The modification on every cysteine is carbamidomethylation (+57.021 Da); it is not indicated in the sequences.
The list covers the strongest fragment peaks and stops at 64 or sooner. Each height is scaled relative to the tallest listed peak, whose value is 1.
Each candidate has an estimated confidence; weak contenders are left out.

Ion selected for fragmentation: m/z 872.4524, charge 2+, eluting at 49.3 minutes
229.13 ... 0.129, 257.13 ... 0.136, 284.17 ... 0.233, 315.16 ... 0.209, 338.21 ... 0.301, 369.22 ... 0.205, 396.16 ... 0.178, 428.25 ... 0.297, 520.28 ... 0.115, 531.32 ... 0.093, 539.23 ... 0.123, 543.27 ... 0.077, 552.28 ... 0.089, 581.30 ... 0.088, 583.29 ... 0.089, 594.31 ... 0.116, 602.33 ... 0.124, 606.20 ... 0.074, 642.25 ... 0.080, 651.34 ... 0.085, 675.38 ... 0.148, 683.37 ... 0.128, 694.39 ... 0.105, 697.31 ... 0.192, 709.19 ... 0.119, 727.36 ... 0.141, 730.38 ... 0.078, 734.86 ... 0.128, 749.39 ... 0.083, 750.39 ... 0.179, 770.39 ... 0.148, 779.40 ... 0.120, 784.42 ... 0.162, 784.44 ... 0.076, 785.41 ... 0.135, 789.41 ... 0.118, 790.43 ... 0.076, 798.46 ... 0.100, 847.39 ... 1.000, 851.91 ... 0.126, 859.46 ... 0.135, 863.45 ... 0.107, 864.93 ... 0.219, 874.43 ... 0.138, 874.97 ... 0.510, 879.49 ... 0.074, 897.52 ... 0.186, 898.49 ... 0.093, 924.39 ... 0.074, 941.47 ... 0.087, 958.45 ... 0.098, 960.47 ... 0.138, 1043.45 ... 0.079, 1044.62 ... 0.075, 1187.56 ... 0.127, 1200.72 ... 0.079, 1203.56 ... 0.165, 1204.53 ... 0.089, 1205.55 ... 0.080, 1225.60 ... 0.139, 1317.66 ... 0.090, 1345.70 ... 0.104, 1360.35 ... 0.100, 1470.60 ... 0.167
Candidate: SVQLLDQIPSYDTHK, 99%
Modified residues: none
Molecular formula: C77H122N20O26
Calculated mass: 1742.8839 Da
Precursor mass error: +3.6 ppm
Intensity explained: 30%
Bonds covered: 7 of 14
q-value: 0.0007
Measured neutral mass: 1742.890 Da
Residues whose order the peaks leave open: S1-V2, D6-Q7, P9-T13, H14-K15
Peak annotations:
y7 847.39
b4 428.25
y2 284.17
b3 315.16
b8 897.52
y10 1203.56
b7 784.42
y13-H2O++ 770.39
y8 960.47
y13++ 779.40
p-H2O++ 863.45
b8-H2O 879.49

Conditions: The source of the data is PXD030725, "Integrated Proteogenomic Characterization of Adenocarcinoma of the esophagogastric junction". The sample comes from Homo sapiens. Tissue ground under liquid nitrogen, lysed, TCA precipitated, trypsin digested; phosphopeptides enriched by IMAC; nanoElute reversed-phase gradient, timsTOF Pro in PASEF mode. The sample: material: esophagogastric junction tissue. Protease used: trypsin.